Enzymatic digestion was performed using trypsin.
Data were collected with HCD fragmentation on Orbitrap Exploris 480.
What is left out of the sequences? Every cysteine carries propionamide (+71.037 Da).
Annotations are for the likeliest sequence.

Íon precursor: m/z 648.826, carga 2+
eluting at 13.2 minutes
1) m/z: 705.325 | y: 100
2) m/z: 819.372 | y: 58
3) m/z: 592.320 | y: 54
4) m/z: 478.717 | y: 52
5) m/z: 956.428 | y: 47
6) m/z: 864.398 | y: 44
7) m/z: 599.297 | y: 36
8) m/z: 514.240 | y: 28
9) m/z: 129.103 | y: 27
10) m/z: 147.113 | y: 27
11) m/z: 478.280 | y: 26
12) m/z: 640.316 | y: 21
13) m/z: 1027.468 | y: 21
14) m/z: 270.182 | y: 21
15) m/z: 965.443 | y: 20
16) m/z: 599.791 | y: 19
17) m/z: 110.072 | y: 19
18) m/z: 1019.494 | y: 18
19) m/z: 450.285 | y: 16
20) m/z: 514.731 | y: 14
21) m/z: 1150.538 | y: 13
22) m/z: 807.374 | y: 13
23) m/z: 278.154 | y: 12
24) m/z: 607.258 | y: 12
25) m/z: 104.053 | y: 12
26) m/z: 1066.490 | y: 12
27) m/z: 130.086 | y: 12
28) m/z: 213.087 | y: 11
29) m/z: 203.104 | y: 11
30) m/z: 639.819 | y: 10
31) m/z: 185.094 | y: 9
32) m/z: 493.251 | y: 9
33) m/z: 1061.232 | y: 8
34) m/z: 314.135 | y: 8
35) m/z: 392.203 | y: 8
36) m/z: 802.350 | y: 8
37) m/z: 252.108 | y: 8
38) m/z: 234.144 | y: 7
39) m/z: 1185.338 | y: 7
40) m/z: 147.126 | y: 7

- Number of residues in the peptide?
  Residues: 12.

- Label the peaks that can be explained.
  104.053 M immonium
110.072 H immonium
129.103 a2
130.086 y1-NH3
147.113 y1
252.108 internal-HN
270.182 b3
278.154 y2
314.135 internal-PES
392.203 y3
450.285 a5
478.280 b5
478.717 y8^2+
514.240 y9^2+
592.320 b6
599.297 y11^2+
639.819 prec-H2O^2+
640.316 prec-NH3^2+
705.325 y6
802.350 y7-NH3
819.372 y7
956.428 y8
1019.494 b10
1027.468 y9
1150.538 b11

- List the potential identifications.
  VGIAHNPESNMK, 0.99

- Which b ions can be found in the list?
  b3, b5, b6, b10 and b11.